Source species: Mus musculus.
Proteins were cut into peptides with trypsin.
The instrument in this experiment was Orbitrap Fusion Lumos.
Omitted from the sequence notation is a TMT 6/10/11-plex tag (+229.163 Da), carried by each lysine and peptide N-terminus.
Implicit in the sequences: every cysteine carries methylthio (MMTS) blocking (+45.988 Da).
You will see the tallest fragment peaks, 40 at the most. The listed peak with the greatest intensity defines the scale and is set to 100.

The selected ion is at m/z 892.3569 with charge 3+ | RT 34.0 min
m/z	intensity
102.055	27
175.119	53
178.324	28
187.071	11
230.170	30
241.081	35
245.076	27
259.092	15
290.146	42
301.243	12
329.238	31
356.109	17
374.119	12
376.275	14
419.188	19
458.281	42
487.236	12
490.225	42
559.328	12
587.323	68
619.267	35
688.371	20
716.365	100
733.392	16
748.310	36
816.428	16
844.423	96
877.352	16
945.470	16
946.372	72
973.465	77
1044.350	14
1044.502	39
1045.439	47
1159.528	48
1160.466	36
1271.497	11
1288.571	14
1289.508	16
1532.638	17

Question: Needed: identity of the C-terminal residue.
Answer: Arginine, i.e. R.

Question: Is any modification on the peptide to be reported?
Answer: Yes, it is modified: phosphorylation on S13.

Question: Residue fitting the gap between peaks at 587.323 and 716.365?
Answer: The residue matching the gap of 129.042 is glutamate (E), residue mass 129.043.

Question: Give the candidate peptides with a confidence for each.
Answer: VEEEQEADEEDVS(+79.97)EEEAEDR
Conf.: high

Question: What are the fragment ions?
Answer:
175.119,y1
290.146,y2
419.188,y3
490.225,y4
619.267,y5
748.310,y6
877.352,y7
1044.350,y8
329.238,b1
458.281,b2
587.323,b3
716.365,b4
844.423,b5
973.465,b6
1044.502,b7
1159.528,b8
1288.571,b9
1532.638,b11
946.372,y8-H3PO4
1045.439,y9-H3PO4
1160.466,y10-H3PO4
1289.508,y11-H3PO4
301.243,a1
559.328,a3
688.371,a4
816.428,a5
945.470,a6
187.071,internal-AD
241.081,internal-EE-H2O
245.076,internal-DE
259.092,internal-EE
356.109,internal-DEE-H2O
374.119,internal-DEE
102.055,imm E
230.170,whole tag

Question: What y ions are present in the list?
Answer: y1, y2, y3, y4, y5, y6, y7 and y8.